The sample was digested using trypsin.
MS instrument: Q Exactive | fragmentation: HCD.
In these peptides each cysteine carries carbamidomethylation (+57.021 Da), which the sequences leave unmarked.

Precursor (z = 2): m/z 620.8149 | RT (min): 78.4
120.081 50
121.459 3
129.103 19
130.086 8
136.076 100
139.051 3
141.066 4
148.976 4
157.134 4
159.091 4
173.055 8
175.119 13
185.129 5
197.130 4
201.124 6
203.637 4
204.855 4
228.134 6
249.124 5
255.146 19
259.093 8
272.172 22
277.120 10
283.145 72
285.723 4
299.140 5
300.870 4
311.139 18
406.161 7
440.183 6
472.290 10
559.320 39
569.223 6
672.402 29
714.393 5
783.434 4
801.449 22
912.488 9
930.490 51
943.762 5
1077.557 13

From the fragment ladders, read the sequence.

The precursor, m/z 620.8149 with charge state 2+, has neutral mass 1239.615 Da.

Take water plus a proton (19.018) as the start and read the y series from the C-terminus:
y1 175.119: +156.101 = R
y2 272.172: +97.053 = P
y4 472.290: +200.118 = possibly L/I + S, or T + V
y5 559.320: +87.030 = S
y6 672.402: +113.082 = L/I
y7 801.449: +129.047 = E
y8 930.490: +129.041 = E
y9 1077.557: +147.067 = F
Subtract the last y ion from the whole peptide (MH+): 163.07 = Y

The b-ion series, read from the N-terminus, with a start of 1.007 (one proton):
b2 311.139: +310.132 = possibly F + Y
b3 440.183: +129.044 = E
b4 569.223: +129.040 = E

Reading, N- to C-terminus: YFEELS<gap 200.118>PR (unresolved stretches are given as masses). I and L are not distinguished.

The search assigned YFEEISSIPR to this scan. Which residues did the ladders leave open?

SI accounts for the 200.118 gap (calc. 200.116).
The whole peptide comes to 1239.614 Da, against 1239.615 measured.

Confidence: very strong, 99%
Interpreted peaks: 175.12 (y1), 272.17 (y2), 472.29 (y4), 559.32 (y5), 672.40 (y6), 801.45 (y7), 930.49 (y8), 1077.56 (y9), 311.14 (b2), 440.18 (b3), 569.22 (b4), 255.15 (y2-NH3), 783.43 (y7-H2O), 912.49 (y8-H2O), 283.15 (a2), 201.12 (internal-IS), 249.12 (internal-FE-CO), 259.09 (internal-EE), 277.12 (internal-FE), 406.16 (internal-FEE), 120.08 (imm(F)), 136.08 (imm(Y))